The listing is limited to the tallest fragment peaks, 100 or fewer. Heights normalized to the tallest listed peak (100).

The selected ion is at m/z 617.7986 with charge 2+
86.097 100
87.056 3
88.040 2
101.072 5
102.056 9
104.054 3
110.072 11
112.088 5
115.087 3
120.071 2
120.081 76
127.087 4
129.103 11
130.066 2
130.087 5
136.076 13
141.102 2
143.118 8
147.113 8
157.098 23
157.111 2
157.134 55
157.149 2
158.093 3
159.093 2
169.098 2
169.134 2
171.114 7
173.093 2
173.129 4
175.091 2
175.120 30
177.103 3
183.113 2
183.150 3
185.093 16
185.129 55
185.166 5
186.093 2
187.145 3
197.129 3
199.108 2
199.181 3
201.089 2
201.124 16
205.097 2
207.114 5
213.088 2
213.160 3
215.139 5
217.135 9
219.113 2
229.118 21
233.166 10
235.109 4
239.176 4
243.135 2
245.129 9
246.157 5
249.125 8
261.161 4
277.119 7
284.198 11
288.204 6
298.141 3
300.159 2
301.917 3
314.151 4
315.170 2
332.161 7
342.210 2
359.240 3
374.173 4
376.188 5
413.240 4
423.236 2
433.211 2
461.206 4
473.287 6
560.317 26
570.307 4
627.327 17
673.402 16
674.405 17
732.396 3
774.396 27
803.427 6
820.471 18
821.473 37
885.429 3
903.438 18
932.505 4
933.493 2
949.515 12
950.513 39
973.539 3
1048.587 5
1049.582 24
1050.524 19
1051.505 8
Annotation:
175.120 → y1
423.236 → y3
570.307 → y4
627.327 → y5
774.396 → y6
903.438 → y7
185.093 → b2
332.161 → b3
461.206 → b4
158.093 → y1-NH3
885.429 → y7-H2O
314.151 → b3-H2O
157.098 → a2
433.211 → a4
374.173 → int PFE
102.056 → immonium E
112.088 → immonium R-NH3
120.081 → immonium F
First choice: SPFEFGFTFR [99%]
Modified residues: none
Molecular formula: C61H79N13O15
Calculated mass: 1233.5819 Da
Precursor error: +0.6 ppm
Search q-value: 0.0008
From protein: DnaJ homolog subfamily B member 6 (DNAJB6, O75190)
Location: 85-94
Organism: Homo sapiens
Residues whose order the peaks leave open: S1-P2, T8-F9

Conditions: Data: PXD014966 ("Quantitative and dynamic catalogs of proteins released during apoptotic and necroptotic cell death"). The sample material stems from Homo sapiens. Sample conditions: time: 3 h; method: label-free. The enzyme used for digestion was trypsin. Ions fragmented via HCD.